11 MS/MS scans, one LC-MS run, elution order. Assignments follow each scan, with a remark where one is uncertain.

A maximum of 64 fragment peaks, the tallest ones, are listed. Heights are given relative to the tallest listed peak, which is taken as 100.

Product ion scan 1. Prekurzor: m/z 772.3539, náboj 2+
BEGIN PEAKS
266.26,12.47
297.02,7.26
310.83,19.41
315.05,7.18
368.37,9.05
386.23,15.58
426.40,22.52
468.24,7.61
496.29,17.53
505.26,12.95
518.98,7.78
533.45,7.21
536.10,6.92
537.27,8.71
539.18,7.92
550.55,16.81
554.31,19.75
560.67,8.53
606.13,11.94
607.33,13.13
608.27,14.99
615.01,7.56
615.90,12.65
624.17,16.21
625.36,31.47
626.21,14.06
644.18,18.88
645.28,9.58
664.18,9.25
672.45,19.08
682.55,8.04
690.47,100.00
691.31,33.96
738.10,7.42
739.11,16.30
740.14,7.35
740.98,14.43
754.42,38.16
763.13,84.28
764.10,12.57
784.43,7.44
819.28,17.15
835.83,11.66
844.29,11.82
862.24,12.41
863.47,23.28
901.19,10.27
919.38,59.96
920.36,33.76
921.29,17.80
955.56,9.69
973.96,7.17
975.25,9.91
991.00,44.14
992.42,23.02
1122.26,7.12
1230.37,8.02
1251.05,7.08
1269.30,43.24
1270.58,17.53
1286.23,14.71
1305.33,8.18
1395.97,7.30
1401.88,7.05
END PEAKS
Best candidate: not identified

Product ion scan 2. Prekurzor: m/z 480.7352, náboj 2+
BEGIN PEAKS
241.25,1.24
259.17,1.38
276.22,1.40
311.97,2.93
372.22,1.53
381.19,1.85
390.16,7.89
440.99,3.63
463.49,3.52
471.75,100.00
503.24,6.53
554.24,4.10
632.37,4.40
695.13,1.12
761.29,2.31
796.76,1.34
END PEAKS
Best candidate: no reliable match

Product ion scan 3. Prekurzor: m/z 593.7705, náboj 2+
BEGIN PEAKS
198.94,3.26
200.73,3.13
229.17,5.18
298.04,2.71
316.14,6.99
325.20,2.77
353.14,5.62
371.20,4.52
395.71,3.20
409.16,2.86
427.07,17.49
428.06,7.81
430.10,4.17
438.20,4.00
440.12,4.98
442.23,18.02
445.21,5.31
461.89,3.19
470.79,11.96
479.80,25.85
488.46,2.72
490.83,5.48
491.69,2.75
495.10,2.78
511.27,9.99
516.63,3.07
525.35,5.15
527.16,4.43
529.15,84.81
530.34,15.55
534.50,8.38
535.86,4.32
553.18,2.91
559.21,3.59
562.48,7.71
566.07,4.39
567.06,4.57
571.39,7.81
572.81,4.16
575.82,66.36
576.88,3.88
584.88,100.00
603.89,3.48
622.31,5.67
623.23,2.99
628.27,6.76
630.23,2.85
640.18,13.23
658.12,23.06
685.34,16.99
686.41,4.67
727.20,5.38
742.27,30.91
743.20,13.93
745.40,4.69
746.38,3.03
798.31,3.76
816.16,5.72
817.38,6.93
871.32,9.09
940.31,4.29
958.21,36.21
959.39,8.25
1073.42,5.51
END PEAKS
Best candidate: unidentified

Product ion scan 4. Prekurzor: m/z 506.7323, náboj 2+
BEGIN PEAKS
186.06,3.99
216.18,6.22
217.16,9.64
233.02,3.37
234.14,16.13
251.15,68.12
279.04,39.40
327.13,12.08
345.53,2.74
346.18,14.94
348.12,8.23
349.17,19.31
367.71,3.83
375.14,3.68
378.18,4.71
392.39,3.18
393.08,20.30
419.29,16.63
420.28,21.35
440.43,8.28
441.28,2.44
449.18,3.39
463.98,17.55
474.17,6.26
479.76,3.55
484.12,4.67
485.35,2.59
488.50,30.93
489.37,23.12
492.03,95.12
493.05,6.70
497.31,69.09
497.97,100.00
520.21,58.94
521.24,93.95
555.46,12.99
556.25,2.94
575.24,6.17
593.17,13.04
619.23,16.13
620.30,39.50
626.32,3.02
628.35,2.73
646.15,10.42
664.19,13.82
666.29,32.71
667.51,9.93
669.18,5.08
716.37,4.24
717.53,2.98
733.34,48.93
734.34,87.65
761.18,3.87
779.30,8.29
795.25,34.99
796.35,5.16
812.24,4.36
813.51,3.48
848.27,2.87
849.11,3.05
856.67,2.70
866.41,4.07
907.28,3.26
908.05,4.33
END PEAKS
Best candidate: unidentified

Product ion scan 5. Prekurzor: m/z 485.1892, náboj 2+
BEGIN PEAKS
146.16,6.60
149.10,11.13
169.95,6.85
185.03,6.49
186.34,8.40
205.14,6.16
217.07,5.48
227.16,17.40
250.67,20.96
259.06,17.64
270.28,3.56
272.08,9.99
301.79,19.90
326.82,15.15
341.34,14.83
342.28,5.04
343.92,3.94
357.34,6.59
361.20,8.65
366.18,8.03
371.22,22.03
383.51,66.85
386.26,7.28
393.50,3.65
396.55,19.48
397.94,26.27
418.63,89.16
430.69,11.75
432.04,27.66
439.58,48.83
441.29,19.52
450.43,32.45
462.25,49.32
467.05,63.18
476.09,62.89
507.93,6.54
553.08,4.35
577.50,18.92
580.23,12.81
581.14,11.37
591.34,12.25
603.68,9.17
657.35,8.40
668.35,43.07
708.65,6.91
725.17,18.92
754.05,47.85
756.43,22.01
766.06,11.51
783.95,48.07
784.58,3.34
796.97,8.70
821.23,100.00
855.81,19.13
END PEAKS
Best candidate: none found

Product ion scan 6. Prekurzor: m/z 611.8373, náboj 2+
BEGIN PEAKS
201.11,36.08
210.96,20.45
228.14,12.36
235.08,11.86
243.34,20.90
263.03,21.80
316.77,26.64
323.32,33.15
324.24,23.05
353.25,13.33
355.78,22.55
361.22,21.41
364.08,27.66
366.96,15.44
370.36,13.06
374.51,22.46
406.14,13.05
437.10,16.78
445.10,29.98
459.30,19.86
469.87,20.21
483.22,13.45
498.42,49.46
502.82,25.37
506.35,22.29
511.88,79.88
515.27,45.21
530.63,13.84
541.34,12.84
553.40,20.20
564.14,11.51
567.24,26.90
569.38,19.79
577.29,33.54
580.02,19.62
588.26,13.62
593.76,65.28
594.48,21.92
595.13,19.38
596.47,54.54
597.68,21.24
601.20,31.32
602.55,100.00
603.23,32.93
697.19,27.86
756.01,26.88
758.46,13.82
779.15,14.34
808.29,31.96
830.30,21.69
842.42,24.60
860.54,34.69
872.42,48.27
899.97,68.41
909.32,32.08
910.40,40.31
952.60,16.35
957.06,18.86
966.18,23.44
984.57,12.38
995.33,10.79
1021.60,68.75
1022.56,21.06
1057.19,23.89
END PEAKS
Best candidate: not identified

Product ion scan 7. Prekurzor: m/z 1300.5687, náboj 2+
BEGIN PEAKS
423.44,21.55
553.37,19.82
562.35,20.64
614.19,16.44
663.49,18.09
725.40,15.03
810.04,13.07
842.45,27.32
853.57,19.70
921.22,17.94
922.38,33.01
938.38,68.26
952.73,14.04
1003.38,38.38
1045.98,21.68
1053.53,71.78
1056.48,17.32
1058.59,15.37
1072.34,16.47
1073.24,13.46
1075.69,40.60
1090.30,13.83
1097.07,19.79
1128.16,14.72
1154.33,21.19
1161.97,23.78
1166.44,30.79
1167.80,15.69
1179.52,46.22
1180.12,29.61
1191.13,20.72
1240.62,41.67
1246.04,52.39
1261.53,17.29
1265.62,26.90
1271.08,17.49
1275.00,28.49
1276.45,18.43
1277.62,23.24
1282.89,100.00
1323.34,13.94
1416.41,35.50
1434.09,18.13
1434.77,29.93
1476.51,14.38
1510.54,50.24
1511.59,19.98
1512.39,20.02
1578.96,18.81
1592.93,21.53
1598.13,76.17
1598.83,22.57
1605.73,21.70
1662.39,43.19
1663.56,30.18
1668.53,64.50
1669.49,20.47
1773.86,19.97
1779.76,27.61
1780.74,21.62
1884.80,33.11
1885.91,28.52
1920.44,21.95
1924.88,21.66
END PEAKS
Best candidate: NQSEEQSEASSEQLDQFTQSAEK [0.99]
Modified residues: none; Elemental formula: C104H162N30O48; Backbone bonds with an ion: 10 of 22; Protein match: Soluble lamin-associated protein of 75 kDa (FAM169A, Q9Y6X4); Position in protein: 609-631
Peak assignments: 562.35 is y5, 663.49 is y6, 938.38 is y8, 1003.38 is b9, 1053.53 is y9, 1072.34 is b10-H2O, 1090.30 is b10, 1166.44 is y10, 1179.52 is y21++, 1277.62 is y11-NH3, 1416.41 is b13-H2O, 1510.54 is y13, 1511.59 is y13 isotope, 1662.39 is b15, 1663.56 is b15 isotope, 1668.53 is y15, 1669.49 is y15 isotope, 1779.76 is y16-H2O, 1780.74 is y16-H2O isotope, 1884.80 is y17, 1885.91 is y17 isotope

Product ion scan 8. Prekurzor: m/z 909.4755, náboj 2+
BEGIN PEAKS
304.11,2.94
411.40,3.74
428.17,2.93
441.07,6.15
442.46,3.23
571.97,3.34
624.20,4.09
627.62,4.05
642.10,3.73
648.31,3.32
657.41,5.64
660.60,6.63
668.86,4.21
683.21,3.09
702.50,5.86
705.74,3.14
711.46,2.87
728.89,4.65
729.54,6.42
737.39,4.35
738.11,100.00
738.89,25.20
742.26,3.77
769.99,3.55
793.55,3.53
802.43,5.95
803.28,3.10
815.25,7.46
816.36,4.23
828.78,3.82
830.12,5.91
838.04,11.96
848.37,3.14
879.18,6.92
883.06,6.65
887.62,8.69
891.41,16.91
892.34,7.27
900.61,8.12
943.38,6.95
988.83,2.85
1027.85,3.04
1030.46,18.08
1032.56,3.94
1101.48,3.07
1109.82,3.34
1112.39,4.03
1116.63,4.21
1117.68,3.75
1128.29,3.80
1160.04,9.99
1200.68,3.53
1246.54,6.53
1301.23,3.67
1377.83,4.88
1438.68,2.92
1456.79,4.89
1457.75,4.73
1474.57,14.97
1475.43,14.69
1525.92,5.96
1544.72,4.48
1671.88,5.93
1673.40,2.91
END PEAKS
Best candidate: (ac)-TAEPMSESKLNTLVQK [0.99]
Modified residues: acetylation on the N-terminus; Elemental formula: C77H132N20O28S; Backbone bonds with an ion: 9 of 15; Protein match: Transcriptional regulator ATRX (ATRX, P46100); Position in protein: 2-17
Peak assignments: 441.07 is b4, 571.97 is b5, 738.11 is y13++, 802.43 is y14++, 815.25 is y7, 816.36 is y7 isotope, 838.04 is y15++, 900.61 is prec-H2O++, 943.38 is y8, 1030.46 is y9, 1246.54 is y11, 1474.57 is y13, 1475.43 is y13 isotope, 1671.88 is b15

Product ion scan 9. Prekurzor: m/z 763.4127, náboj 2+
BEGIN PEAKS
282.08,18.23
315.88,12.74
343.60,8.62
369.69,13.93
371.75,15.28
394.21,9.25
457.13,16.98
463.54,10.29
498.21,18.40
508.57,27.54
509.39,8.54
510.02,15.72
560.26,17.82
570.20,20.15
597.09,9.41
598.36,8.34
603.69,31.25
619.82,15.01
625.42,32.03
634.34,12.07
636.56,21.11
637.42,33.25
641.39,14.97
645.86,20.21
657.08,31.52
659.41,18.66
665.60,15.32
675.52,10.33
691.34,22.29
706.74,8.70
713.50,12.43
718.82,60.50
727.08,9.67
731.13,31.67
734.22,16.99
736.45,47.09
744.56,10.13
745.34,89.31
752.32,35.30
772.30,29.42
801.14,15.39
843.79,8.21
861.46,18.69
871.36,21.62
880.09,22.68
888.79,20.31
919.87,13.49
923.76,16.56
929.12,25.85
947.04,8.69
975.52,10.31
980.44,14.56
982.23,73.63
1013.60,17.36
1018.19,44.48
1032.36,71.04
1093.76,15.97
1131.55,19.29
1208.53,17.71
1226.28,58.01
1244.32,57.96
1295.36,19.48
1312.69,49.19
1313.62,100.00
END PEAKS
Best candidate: not identified

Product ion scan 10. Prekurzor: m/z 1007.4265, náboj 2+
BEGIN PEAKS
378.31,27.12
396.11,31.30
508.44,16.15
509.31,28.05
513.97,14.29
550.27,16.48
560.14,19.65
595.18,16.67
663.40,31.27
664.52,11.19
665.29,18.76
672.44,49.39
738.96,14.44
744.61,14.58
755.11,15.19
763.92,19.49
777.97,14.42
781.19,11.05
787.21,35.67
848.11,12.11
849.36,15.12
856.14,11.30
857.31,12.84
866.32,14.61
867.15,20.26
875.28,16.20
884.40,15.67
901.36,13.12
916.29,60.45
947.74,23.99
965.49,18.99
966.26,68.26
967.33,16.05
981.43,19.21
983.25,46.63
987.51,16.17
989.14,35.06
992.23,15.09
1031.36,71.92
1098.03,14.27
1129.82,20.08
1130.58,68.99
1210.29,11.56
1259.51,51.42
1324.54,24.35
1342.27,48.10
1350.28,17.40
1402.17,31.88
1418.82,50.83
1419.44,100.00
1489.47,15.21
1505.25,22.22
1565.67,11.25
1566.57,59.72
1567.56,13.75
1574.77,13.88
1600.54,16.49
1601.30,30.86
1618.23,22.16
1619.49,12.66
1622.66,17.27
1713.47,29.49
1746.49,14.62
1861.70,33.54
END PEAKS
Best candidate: none found

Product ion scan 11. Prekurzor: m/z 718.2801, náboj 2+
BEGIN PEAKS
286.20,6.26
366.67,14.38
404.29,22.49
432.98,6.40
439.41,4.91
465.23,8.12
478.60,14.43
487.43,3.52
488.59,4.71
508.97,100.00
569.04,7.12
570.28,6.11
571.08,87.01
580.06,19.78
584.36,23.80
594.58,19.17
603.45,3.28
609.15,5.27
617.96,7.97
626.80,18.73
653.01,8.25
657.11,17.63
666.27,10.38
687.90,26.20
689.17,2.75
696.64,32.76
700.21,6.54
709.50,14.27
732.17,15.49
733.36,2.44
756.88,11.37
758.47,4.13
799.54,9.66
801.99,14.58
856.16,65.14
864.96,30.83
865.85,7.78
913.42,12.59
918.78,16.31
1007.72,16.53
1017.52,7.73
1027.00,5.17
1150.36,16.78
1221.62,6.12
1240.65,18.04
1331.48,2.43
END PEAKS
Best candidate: no reliable match

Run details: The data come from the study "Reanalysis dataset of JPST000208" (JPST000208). Sample organism: Homo sapiens. Experimental condition: material: cultured cells; health: colorectal cancer; mixed cell lines: SW480 (non-metastatic) and SW620 (metastatic). Protein digestion was performed with trypsin. Spectra from LTQ Orbitrap Velos. Expect fragment mass errors of up to 0.5 m/z.